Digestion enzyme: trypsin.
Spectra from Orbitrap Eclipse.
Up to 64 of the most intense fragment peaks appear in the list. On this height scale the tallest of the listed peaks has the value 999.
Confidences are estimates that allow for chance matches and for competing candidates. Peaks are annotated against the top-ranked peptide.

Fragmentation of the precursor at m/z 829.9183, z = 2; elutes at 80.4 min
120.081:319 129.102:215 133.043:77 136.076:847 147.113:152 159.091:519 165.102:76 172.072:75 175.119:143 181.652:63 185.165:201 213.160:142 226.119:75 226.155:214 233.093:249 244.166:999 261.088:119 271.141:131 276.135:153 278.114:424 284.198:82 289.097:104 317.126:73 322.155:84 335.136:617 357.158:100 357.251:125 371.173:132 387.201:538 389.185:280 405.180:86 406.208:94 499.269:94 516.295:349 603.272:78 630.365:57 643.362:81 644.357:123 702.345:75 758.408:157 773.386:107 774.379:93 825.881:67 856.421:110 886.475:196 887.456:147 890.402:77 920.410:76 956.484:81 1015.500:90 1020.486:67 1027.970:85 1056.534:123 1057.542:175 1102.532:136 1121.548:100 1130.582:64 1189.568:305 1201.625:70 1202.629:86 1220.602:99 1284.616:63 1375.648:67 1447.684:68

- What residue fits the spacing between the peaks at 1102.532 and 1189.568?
  The observed gap, 87.036, agrees with the residue mass of serine (S), 87.032.

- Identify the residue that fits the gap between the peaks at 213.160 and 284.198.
  Peak-to-peak difference 71.038; matches alanine (A), residue mass 71.037.

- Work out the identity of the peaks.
  y1+ +R = 175.12; y4+ +PPF = 516.30; y6+ +GA = 644.36; y11+ = 1102.53; y12+ +S = 1189.57; y13+ +W = 1375.65; b2+ +LV = 213.16; b3+ +A = 284.20; b7+ = 773.39; b10+ +GGQ = 1015.50; y4-NH3+ = 499.27; a2+ = 185.17; int GAP = 226.12; imm F = 120.08; imm W = 159.09

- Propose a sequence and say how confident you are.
  LVAWSSEGGQGAPPFR
Posterior probability: 0.99
Probable co-eluting peptide: YNGVFQEC[Carbamidomethyl]C[Carbamidomethyl]QAEDKGAC[Carbamidomethyl]LLPK (3+), giving y1+ = 147.11; y2+ = 244.17; b2+ = 278.11; b3+ = 335.14; y3+ = 357.25; y5+ = 630.37; y11+ = 1201.63